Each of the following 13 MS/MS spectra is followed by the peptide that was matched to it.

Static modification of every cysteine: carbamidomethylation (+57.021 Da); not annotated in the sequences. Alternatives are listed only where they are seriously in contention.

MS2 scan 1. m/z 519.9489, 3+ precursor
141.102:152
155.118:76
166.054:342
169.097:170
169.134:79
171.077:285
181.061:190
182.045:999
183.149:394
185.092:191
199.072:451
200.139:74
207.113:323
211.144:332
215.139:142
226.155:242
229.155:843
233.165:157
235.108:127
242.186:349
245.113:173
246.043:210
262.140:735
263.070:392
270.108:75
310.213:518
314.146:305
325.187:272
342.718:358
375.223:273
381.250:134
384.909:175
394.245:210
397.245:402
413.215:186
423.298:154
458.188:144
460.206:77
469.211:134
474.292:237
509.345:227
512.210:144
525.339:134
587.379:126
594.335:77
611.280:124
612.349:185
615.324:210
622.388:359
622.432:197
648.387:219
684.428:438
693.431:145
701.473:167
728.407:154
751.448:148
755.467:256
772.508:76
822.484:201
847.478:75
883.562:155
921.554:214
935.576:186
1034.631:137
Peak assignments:
* 262.140 = y2 +KD
* 375.223 = y3 +L
* 474.292 = y4 +V
* 587.379 = y5 +L
* 684.428 = y6 +P
* 342.718 = y6^2+
* 755.467 = y7 +A
* 883.562 = y8 +K
* 648.387 = y12^2+
* 263.070 = b2 +DM(+15.99)
* 245.113 = y2-17
* 199.072 = b2-64
* 270.108 = b3-64
* 512.210 = b5-64
* 611.280 = b6-64
* 310.213 = int. PLV
* 314.146 = int. ANQ
* 381.250 = int. APLV
* 413.215 = int. ANQV
* 423.298 = int. PLVL
Rank 1: DM(+15.99)ANQVKAPLVLKD - 99%
Mass error: +1.1 ppm; Order not fixed by the main ion series: D1-M2, A3-V6, K13-D14

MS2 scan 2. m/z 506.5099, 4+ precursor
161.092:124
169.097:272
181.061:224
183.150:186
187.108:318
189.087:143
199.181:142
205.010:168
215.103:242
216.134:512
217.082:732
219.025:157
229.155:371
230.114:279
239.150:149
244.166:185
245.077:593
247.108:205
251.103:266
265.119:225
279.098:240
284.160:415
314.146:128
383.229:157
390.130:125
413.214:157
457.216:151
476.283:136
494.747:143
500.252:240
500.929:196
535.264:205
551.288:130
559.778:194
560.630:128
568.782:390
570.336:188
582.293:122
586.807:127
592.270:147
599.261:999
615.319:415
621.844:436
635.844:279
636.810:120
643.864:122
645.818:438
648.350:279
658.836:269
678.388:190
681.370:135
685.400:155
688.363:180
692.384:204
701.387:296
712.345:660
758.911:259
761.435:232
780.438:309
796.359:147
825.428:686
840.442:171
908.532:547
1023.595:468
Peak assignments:
* 244.166 = y2 +KP
* 685.400 = y6
* 1023.595 = y9 +PIQ
* 758.911 = y13^2+
* 840.442 = y14^2+ +Y
* 560.630 = y14^3+
* 215.103 = b2 +VD
* 692.384 = y12-18^2+
* 187.108 = a2
Rank 1: VDEYDYSKPIQGQQKKP - 90%
Mass error: +2.3 ppm; Order not fixed by the main ion series: V1-D2, D5-K8, P9-Q11, G12-K15, K16-P17

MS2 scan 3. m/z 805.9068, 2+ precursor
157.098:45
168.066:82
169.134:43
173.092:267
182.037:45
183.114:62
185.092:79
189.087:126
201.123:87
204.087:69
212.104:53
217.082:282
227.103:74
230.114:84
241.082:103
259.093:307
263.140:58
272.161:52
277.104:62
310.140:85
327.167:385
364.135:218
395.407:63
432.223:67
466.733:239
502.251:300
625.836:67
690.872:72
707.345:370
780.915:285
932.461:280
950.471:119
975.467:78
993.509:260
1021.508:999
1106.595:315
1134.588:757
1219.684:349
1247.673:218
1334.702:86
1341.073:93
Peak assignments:
* 277.104 = y2 +EE
* 364.135 = y3 +S
* 707.345 = b6
* 432.223 = b8^2+ +VG
* 950.471 = b9 +S
* 1021.508 = b10 +A
* 1134.588 = b11 +I
* 1247.673 = b12 +L
* 1334.702 = b13 +S
* 259.093 = y2-18
* 932.461 = b9-18
* 466.733 = b9-18^2+
* 502.251 = b10-18^2+
* 993.509 = a10
* 1106.595 = a11
* 1219.684 = a12
* 157.098 = int. VG
* 173.092 = int. TA
* 183.114 = int. LS-18
* 189.087 = int. SE-28
* 201.123 = int. LS
* 217.082 = int. SE
* 263.140 = int. YV
* 272.161 = int. SAI
Rank 1: RTNTAYVGSAILSEE - 99%
Mass error: +2.7 ppm; Order not fixed by the main ion series: R1-Y6, V7-G8

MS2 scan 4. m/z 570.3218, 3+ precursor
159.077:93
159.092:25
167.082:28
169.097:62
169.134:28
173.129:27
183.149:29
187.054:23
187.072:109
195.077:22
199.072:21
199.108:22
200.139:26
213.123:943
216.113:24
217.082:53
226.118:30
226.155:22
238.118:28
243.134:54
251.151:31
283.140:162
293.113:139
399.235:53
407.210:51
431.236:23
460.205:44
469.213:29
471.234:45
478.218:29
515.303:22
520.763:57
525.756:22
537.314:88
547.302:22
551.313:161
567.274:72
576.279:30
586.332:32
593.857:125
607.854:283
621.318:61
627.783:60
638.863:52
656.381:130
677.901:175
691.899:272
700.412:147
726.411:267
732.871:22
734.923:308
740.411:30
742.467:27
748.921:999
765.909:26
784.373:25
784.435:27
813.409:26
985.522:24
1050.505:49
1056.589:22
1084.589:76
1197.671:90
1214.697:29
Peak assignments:
* 213.123 = y2 +PP
* 243.134 = b2 +LE
* 399.235 = b3 +R
* 551.313 = b10^2+
* 1214.697 = b11 +L
* 607.854 = b11^2+
* 656.381 = b12^2+ +P
* 691.899 = b13^2+ +A
* 748.921 = b14^2+ +N
* 985.522 = b9-17
* 1084.589 = b10-17
* 1197.671 = b11-17
* 740.411 = b14-17^2+
* 169.097 = int. PA
* 283.140 = int. PAN
Rank 1: LERAFRGATVLPANPP - 90%
Mass error: +0.9 ppm; Order not fixed by the main ion series: L1-E2, A4-V10

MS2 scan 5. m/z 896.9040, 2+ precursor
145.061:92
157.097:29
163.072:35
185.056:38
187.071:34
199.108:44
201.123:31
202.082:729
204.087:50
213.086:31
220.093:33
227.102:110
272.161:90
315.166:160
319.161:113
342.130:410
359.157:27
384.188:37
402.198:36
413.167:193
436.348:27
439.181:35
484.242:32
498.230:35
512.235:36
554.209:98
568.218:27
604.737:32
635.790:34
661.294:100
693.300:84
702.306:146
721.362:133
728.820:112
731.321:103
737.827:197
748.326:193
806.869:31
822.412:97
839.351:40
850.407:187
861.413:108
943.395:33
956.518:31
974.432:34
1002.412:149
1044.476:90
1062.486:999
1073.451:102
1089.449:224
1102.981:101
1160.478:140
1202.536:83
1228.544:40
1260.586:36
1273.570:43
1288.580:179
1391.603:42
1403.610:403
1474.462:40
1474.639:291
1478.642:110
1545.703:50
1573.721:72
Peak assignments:
* 163.072 = y2 +GS
* 220.093 = y3 +G
* 319.161 = y4 +V
* 731.321 = y8
* 943.395 = y10 +PD
* 1228.544 = y12 +RE
* 1391.603 = y13 +Y
* 1478.642 = y14 +S
* 202.082 = b2 +SN
* 315.166 = b3 +L
* 402.198 = b4 +S
* 721.362 = b6 +YR
* 850.407 = b7 +E
* 1062.486 = b9 +PD
* 1288.580 = b11 +PE
* 1403.610 = b12 +D
* 702.306 = b12^2+
* 1474.639 = b13 +A
* 737.827 = b13^2+
* 1573.721 = b14 +V
* 145.061 = y2-18
* 185.056 = b2-17
* 384.188 = b4-18
* 1044.476 = b9-18
* 635.790 = b11-18^2+
* 693.300 = b12-18^2+
* 728.820 = b13-18^2+
* 806.869 = b15-18^2+
* 822.412 = a7
* 1260.586 = a11
* 157.097 = int. VG
* 187.071 = int. DA
* 199.108 = int. EP-28
* 201.123 = int. LS
* 213.086 = int. PD
* 227.102 = int. EP
* 342.130 = int. EPD
* 413.167 = int. PEDA
* 439.181 = int. EPDP
* 498.230 = int. REPD
* 512.235 = int. PEDAV
* 554.209 = int. PDPED
Rank 1: SNLSYREPDPEDAVGGS - 99%
Mass error: +1.3 ppm; Order not fixed by the main ion series: S1-N2, P8-D9, P10-E11, G16-S17

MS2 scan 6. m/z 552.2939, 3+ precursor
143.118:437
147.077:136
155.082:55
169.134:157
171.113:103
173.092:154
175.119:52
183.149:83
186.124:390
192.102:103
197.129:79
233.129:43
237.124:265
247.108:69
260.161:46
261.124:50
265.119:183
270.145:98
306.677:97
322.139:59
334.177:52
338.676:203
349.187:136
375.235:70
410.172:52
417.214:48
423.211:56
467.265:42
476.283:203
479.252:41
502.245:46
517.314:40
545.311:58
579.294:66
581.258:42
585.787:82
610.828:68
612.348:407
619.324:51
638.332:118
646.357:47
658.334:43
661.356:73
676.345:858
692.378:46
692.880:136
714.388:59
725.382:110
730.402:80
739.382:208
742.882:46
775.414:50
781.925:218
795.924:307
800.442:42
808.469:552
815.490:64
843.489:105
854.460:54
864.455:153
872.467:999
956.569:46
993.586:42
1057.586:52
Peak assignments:
* 579.294 = y5
* 676.345 = y6 +P
* 338.676 = y6^2+
* 775.414 = y7 +V
* 872.467 = y8 +P
* 1057.586 = y10 +GK
* 610.828 = y11^2+ +Y
* 661.356 = y12^2+ +T
* 742.882 = y13^2+ +Y
* 171.113 = b2 +GL
* 334.177 = b3 +Y
* 612.348 = y6-64
* 658.334 = y6-18
* 306.677 = y6-64^2+
* 808.469 = y8-64
* 854.460 = y8-18
* 993.586 = y10-64
* 417.214 = b4-18
* 143.118 = a2
* 322.139 = int. TYG
* 349.187 = int. YGK
Rank 1: GLYTYGKPVPGRVTM(+15.99) - 98%
Mass error: +3.0 ppm; Order not fixed by the main ion series: G1-L2, G6-K7, G11-M15

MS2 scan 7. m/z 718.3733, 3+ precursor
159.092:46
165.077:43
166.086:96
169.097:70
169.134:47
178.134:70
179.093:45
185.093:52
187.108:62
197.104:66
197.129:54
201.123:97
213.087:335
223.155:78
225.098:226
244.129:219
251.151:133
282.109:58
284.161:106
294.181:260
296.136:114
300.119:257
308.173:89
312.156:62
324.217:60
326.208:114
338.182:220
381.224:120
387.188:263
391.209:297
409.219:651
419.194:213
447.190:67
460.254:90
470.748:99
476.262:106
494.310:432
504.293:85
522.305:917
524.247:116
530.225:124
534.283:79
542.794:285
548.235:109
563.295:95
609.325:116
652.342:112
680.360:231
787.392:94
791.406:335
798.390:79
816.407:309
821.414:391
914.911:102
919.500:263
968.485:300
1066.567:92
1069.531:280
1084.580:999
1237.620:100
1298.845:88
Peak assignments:
* 166.086 = y1 +F
* 294.181 = y2 +K
* 609.325 = y5 +SLD
* 680.360 = y6 +A
* 1084.580 = y10
* 542.794 = y10^2+
* 409.219 = b4
* 522.305 = b5 +L
* 821.414 = b8 +PSD
* 968.485 = b9 +F
* 1069.531 = b10 +T
* 1237.620 = b12 +PA
* 816.407 = b16^2+
* 1066.567 = y10-18
* 534.283 = y10-17^2+
* 391.209 = b4-18
* 504.293 = b5-18
* 381.224 = a4
* 494.310 = a5
* 169.097 = int. PA
* 185.093 = int. PS
* 197.104 = int. SH-28
* 201.123 = int. SL
* 223.155 = int. HL-28
* 225.098 = int. SH
* 244.129 = int. DK
* 251.151 = int. HL
* 282.109 = int. PSD-18
* 296.136 = int. ASH
* 300.119 = int. PSD
* 308.173 = int. AVH
* 338.182 = int. SHL
* 387.188 = int. ASLD
* 447.190 = int. PSDF
* 476.262 = int. PAVHA
* 548.235 = int. PSDFT
* 563.295 = int. PAVHAS
Rank 1: LASHLPSDFTPAVHASLDKF - 99%
Mass error: +1.3 ppm; Order not fixed by the main ion series: L1-H4, P6-D8, P11-A12, V13-H14, L17-D18

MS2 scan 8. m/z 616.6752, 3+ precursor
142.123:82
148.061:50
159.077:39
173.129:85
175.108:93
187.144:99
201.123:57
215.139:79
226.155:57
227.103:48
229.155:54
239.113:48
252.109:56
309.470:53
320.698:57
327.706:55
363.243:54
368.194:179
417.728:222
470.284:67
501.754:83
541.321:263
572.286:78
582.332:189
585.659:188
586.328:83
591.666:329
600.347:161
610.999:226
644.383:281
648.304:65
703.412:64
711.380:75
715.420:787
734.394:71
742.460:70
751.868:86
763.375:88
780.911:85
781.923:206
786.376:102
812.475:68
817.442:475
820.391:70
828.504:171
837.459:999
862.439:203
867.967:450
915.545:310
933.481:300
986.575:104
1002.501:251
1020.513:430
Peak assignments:
* 175.108 = y2 +VG
* 644.383 = y6
* 715.420 = y7 +A
* 828.504 = y8 +L
* 915.545 = y9 +S
* 986.575 = y10 +A
* 817.442 = y15^2+
* 867.967 = y16^2+ +T
* 215.139 = b2 +LT
* 763.375 = b6
* 862.439 = b7 +V
* 933.481 = b8 +A
* 1020.513 = b9 +S
* 837.459 = b15^2+
* 1002.501 = b9-18
* 501.754 = b9-18^2+
* 187.144 = a2
* 610.999 = precursor-17^3+
* 159.077 = int. AS
* 173.129 = int. SL-28
* 201.123 = int. SL
* 470.284 = int. ARNK
Rank 1: LTNDRYVASLAARNKVG - 99%
Mass error: +1.3 ppm; Order not fixed by the main ion series: N3-Y6, A12-K15, V16-G17

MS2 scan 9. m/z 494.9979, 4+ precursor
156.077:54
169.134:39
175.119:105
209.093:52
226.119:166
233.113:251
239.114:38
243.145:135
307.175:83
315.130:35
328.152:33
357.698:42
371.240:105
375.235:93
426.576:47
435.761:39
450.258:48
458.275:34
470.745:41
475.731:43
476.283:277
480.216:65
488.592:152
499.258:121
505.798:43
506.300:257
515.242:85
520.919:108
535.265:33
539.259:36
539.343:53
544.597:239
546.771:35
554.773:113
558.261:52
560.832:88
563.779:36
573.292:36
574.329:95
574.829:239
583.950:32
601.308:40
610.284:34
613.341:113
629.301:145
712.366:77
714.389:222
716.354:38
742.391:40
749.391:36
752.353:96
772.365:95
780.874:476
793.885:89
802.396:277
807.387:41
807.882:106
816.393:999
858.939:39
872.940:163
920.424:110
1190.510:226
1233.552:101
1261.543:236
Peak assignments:
* 233.113 = y2 +VD
* 243.145 = b2 +KN
* 371.240 = b3 +K
* 712.366 = b6 +PED
* 716.354 = b13^2+
* 780.874 = b14^2+ +E
* 520.919 = b14^3+
* 816.393 = b15^2+ +A
* 544.597 = b15^3+
* 872.940 = b16^2+ +I
* 226.119 = b2-17
* 772.365 = b14-17^2+
* 807.387 = b15-18^2+
* 807.882 = b15-17^2+
Rank 1: KNKPEDYQGGRTGEAIVD - 90%
Mass error: +1.3 ppm; Order not fixed by the main ion series: K1-N2, P4-D6, Y7-G13, V17-D18

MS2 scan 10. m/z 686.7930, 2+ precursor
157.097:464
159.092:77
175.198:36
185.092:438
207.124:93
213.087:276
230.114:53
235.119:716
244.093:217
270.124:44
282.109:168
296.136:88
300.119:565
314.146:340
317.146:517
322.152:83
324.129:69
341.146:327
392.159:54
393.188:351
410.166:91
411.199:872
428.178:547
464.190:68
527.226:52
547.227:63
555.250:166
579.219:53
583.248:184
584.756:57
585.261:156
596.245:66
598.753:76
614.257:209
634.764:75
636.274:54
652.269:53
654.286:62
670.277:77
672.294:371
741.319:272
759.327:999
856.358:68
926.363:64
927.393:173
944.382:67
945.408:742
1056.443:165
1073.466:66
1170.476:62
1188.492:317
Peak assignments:
* 314.146 = y3 +HSA
* 411.199 = y4 +P
* 585.261 = y6 +SS
* 672.294 = y7 +S
* 759.327 = y8 +S
* 945.408 = y9 +W
* 1073.466 = y10 +Q
* 1188.492 = y11 +D
* 185.092 = b2 +SP
* 300.119 = b3 +D
* 428.178 = b4 +Q
* 614.257 = b5 +W
* 598.753 = b11^2+
* 296.136 = y3-18
* 393.188 = y4-18
* 654.286 = y7-18
* 741.319 = y8-18
* 927.393 = y9-18
* 1056.443 = y10-17
* 1170.476 = y11-18
* 634.764 = y12-17^2+
* 282.109 = b3-18
* 410.166 = b4-18
* 596.245 = b5-18
* 944.382 = b9-18
* 157.097 = a2
* 207.124 = int. PH-28
* 213.087 = int. PD
* 235.119 = int. PH
* 244.093 = int. DQ
* 322.152 = int. SPH
* 341.146 = int. PDQ
* 527.226 = int. PDQW
* 159.092 = Imm-W
Rank 1: SPDQWSSSSPHSA - 99%
Mass error: +1.7 ppm; Order not fixed by the main ion series: S1-P2, S12-A13

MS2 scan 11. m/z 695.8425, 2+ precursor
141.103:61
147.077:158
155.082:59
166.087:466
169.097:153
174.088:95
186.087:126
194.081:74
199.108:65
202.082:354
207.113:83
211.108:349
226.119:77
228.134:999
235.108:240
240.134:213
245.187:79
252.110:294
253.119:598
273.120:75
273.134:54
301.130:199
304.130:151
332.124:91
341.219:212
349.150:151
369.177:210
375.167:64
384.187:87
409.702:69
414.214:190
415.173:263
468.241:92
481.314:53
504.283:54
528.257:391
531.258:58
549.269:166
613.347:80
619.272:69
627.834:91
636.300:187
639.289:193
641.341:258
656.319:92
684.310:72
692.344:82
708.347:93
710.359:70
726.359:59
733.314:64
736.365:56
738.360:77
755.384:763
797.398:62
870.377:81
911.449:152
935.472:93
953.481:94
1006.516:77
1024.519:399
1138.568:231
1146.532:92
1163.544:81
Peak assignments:
* 166.087 = y1 +F
* 253.119 = y2 +S
* 636.300 = y6
* 1163.544 = y10
* 228.134 = b2 +VQ
* 341.219 = b3 +I
* 504.283 = b4 +Y
* 641.341 = b5 +H
* 755.384 = b6 +N
* 953.481 = b8 +PT
* 1024.519 = b9 +A
* 1138.568 = b10 +N
* 235.108 = y2-18
* 349.150 = y3-18
* 619.272 = y6-17
* 733.314 = y7-17
* 870.377 = y8-17
* 1146.532 = y10-17
* 211.108 = b2-17
* 738.360 = b6-17
* 935.472 = b8-18
* 468.241 = b8-18^2+
* 1006.516 = b9-18
* 613.347 = a5
* 174.088 = int. NS-28
* 186.087 = int. AN
* 199.108 = int. PT
* 202.082 = int. NS
* 252.110 = int. HN
* 273.120 = int. ANS
* 273.134 = int. YH-28
* 301.130 = int. YH
* 384.187 = int. NPTA
* 414.214 = int. IYH
* 415.173 = int. YHN
* 528.257 = int. IYHN
Rank 1: VQIYHNPTANSF - 99%
Mass error: +2.0 ppm; Order not fixed by the main ion series: V1-Q2, P7-T8

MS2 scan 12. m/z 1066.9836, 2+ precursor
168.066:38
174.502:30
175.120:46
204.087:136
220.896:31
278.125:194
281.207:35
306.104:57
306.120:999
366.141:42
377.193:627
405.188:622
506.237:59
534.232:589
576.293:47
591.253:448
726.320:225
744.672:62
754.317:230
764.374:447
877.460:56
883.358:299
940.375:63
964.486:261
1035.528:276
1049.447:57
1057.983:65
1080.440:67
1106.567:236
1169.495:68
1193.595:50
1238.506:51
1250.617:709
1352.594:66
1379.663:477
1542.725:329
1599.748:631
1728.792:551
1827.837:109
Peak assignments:
* 175.120 = y1 +R
* 576.293 = y5
* 764.374 = y7 +ST
* 877.460 = y8 +I
* 964.486 = y9 +S
* 1035.528 = y10 +A
* 1106.567 = y11 +A
* 1193.595 = y12 +S
* 1250.617 = y13 +G
* 1379.663 = y14 +E
* 1542.725 = y15 +Y
* 1599.748 = y16 +G
* 1728.792 = y17 +E
* 306.120 = b3 +(-17.03)-QGH
* 405.188 = b4 +V
* 534.232 = b5 +E
* 591.253 = b6 +G
* 754.317 = b7 +Y
* 883.358 = b8 +E
* 940.375 = b9 +G
* 1169.495 = b12 +SAA
* 1080.440 = b11-18
* 1238.506 = b13-18
* 278.125 = a3
* 377.193 = a4
* 506.237 = a5
* 726.320 = a7
* 1057.983 = precursor-18^2+
Rank 1: (-17.03)-QGHVEGYEGSAASISTCAGLR - 99%
Mass error: -3.1 ppm; Order not fixed by the main ion series: Q1-H3, S15-T16, C17-L20

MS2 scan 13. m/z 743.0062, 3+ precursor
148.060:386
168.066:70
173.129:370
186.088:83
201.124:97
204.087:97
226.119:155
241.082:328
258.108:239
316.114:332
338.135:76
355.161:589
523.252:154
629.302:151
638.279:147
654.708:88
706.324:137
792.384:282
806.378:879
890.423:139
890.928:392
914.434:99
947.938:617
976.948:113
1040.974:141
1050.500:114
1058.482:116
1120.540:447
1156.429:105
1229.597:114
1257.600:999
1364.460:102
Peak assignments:
* 148.060 = y1 +E
* 201.124 = b2 +TV
* 1120.540 = b10
* 1257.600 = b11 +H
* 629.302 = b11^2+
* 806.378 = b14^2+ +PQE
* 890.423 = b16^2+ +PA
* 947.938 = b17^2+ +D
* 258.108 = y2-18
* 316.114 = y3-17
* 173.129 = a2
* 1229.597 = a11
* 186.088 = int. AN
* 226.119 = int. PQ
* 355.161 = int. PQE
* 523.252 = int. PQEPA
* 638.279 = int. PQEPAD
Rank 1: TVQANRYSEAHPQEPADGQE - 90%
Mass error: +1.4 ppm; Order not fixed by the main ion series: T1-V2, Q3-A10, P12-E14, P15-A16, G18-Q19

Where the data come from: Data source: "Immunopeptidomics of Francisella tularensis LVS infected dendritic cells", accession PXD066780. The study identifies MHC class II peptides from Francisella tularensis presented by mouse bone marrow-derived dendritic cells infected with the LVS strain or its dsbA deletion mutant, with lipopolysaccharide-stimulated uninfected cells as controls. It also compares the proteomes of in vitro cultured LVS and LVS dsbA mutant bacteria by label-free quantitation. Prep note: protease digestion skipped. Instrument = Q Exactive.